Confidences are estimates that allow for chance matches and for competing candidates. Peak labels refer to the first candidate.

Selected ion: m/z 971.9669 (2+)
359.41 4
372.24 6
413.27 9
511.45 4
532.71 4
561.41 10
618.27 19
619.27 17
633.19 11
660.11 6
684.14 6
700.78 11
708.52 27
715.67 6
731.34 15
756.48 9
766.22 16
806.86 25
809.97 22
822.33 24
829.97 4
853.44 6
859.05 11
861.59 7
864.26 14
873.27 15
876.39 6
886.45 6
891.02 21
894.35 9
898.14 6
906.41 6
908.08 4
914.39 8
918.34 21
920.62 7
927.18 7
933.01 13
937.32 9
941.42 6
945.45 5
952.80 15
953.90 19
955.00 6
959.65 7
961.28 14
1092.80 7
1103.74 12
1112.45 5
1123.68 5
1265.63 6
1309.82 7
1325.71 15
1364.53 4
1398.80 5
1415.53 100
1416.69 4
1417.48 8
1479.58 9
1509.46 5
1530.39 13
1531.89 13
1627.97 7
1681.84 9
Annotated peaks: 561.41 (y5), 618.27 (y6 +G), 731.34 (y7 +I), 1415.53 (y13), 708.52 (y13^2+), 766.22 (y14^2+ +D), 822.33 (y15^2+ +L), 413.27 (b3 +IWL), 1325.71 (b11), 1681.84 (b15), 906.41 (y16-18^2+), 1364.53 (b12-18), 1479.58 (b13-17), 941.42 (a8), 1416.69 (y13 isotope)
Peptide: IWLDPSEQNEIGNANSR (prob. 0.99)
PTMs: none
Elemental formula: C82H127N25O30
Theoretical neutral mass: 1941.9181 Da
Intensity explained: 37%
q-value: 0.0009
Taxon: Serendipita vermifera
Observed mass: 1941.919 Da

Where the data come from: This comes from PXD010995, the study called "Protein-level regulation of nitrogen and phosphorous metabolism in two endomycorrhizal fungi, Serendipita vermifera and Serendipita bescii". Source organism: Serendipita vermifera MAFF 305830. Sample details: method: 2D LC-MS/MS, LTQ Orbitrap. Digest: trypsin. Fragment m/z values are accurate only to about 0.5.